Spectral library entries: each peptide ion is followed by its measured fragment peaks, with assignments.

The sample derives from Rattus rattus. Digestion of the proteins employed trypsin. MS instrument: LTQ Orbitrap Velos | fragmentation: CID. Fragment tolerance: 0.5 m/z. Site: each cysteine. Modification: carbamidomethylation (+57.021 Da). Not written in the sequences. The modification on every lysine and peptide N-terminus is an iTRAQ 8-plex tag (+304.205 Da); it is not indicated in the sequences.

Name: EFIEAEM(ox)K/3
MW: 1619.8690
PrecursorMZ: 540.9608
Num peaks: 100
201.20 185
219.30 128
221.29 51
259.21 54
267.81 66
277.22 55
299.89 305 y2^2+
305.37 109
330.32 103
332.81 70
345.38 80
346.42 50
348.05 246
355.53 113
364.56 142
381.97 114
385.42 57
388.25 81
390.57 239
398.20 52
399.97 446 y4^2+
404.43 169
405.43 59
412.43 302 b4^2+
434.40 253 b1 or y1-NH3
440.10 123
444.43 85
446.46 52
447.98 303 b5^2+
450.44 86
451.45 977 y1
452.44 139 y1 isotope
455.43 174
459.31 88
461.42 62
462.44 71
464.52 173 y5^2+
477.30 73
484.56 148
490.52 265
491.46 70
492.85 76
493.61 101
499.21 336
500.30 57
505.16 205
505.91 135
508.19 88
511.59 101
512.49 216
513.70 269
514.54 178
546.00 56
555.07 183
580.45 116 y2-H2O
581.41 470 b2
582.41 100 b2 isotope
585.77 114
586.48 168
590.41 170
591.50 96
594.61 60 y7^2+
597.59 76
598.47 999 y2
599.42 179 y2 isotope
610.61 115
619.63 361
642.07 51
647.48 213
648.49 66
659.12 638
675.25 138
682.67 77
684.14 358
685.08 54
691.22 56
693.31 89
694.50 723 b3
695.52 191 b3 isotope
700.14 81
701.15 180
702.15 352
703.22 56
709.49 104 y3-H2O
727.50 334 y3
728.55 86 y3 isotope
733.52 54
734.55 93
774.54 88
794.55 92
798.58 159 y4
822.55 68
823.56 971 b4
824.57 278 b4 isotope
894.63 428 b5
895.60 145 b5 isotope
923.53 51
927.61 51 y5
1023.63 189 b6
1024.73 79 b6 isotope
Est. probability: 99%